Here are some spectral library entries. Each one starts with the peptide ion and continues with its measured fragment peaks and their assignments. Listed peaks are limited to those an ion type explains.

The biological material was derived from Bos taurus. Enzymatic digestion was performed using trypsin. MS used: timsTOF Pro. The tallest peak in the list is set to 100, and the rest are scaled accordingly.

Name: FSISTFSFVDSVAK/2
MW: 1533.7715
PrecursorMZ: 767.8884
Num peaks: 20
235.112 7 b2
330.179 30 b3-H2O
404.245 6 y4
417.208 21 b4-H2O
423.185 6 internal STFS
435.223 11 b4
491.248 6 y9-H2O++
508.272 17 a5
536.268 7 b5
594.295 7 y11++
618.338 16 y6
665.327 18 b6-H2O
685.848 4 y13-NH3++
765.406 78 y7
852.443 97 y8
999.507 96 y9
1100.556 56 y10
1170.576 11 y11-NH3
1187.583 100 y11
1300.684 14 y12
Probability correct: 99%

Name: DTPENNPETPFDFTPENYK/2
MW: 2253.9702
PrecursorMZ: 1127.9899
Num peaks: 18
424.214 6 y3
529.228 2 a5
557.229 1 b5
650.308 18 y5
653.248 2 b6-H2O
654.224 3 b6-NH3
671.261 15 b6
751.352 3 y6
768.314 2 b7
898.432 6 y7
906.913 2 y15++
980.386 9 b9-H2O
998.404 8 b9
1010.947 3 y17-H2O++
1257.561 19 y10
1504.622 1 b13
2038.894 39 y17
2254.961 100 prec
Probability correct: 99%

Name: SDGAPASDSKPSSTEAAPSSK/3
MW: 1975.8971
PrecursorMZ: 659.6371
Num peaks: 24
216.131 2 y2-H2O
234.148 2 y2
260.086 11 b3
303.129 4 a4
331.123 15 b4
361.134 2 internal ASDS
371.152 2 internal PASD
418.227 5 y4
428.170 6 b5
489.261 2 y5
560.303 2 y6
573.246 2 internal PSSTEA
586.276 5 internal PASDSK
592.284 3 y19+++
689.344 2 y7
766.362 2 y16-H2O++
815.389 4 y17-NH3++
863.875 2 b19-NH3++
964.460 2 y10
1276.623 1 y13
1478.684 13 y15
1646.773 100 y17
1774.832 7 y19
1976.887 11 prec
Probability correct: 99%